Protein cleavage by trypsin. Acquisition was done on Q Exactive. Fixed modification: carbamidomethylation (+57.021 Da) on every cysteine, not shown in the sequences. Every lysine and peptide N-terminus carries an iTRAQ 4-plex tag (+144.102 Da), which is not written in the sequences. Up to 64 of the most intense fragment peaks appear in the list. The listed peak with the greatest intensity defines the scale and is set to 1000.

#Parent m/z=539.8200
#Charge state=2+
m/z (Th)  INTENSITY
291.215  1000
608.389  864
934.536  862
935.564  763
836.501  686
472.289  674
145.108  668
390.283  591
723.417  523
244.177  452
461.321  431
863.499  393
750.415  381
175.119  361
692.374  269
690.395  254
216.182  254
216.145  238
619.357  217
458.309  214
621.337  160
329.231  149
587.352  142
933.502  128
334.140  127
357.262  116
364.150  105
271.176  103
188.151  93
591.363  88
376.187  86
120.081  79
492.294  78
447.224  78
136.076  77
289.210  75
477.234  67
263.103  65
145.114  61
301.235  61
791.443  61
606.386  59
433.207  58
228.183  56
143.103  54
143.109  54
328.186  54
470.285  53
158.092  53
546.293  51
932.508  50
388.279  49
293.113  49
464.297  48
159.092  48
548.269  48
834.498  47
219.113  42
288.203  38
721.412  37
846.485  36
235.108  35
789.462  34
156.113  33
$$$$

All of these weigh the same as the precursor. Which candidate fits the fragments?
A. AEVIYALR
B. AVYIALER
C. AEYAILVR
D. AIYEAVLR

D
Matched b and y ions per candidate: 5 for A, 4 for B, 4 for C and 12 for D.

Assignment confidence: high, 99%
Annotation: y1 +R at 175.12 | y2 +L at 288.20 | y4 +AV at 458.31 | y5 +E at 587.35 | y6 +Y at 750.42 | y7 +I at 863.50 | b1 +A at 216.15 | b2 +I at 329.23 | b3 +Y at 492.29 | b4 +E at 621.34 | b5 +A at 692.37 | b6 +V at 791.44 | y1-NH3 at 158.09 | y2-NH3 at 271.18 | a1 at 188.15 | a2 at 301.24 | a3 at 464.30 | internal YEA at 364.15 | internal IYEA at 477.23 | immonium Y at 136.08 | whole tag at 145.11